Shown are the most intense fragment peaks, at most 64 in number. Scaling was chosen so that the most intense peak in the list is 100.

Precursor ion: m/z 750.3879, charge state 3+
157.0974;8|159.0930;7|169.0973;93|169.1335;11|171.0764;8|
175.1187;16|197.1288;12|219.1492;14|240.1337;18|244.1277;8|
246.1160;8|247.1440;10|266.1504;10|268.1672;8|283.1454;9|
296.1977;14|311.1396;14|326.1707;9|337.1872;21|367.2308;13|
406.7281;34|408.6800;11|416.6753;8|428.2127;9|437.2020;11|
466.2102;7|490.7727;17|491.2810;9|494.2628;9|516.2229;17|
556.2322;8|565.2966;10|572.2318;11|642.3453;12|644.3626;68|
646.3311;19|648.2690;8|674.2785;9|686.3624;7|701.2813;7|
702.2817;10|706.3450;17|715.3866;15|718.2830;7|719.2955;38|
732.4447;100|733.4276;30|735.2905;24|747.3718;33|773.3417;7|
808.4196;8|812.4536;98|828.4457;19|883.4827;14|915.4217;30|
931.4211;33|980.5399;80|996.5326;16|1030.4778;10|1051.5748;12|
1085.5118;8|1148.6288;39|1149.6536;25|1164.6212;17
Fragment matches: y8 = 812.4536; y10 = 980.5399; y6 = 644.3626; y12 = 1148.6288; b7 = 719.2955; y8²⁺ = 406.7281; b9 = 931.4211; internal-APAP = 337.1872; y18-NH3²⁺ = 828.4457; internal-APA = 240.1337; y10²⁺ = 490.7727; y7 = 715.3866; y9 = 883.4827; internal-VVAP = 367.2308; y11 = 1051.5748; internal-PAPEVA = 565.2966; b7-NH3 = 702.2817; internal-PAP = 266.1504; b10 = 1030.4778; internal-PAPEV = 494.2628; internal-PEV = 326.1707; b6 = 648.2690; internal-VAP = 268.1672; b7-H2O = 701.2813
Putative IDs:
- FGQEDAAP[Oxidation]VVAPAPAPAPEVATK [moderate]
Precursor neutral mass: 2248.142 Da

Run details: The peptides come from proteins digested with trypsin. Measured on Orbitrap Exploris 240 (HCD).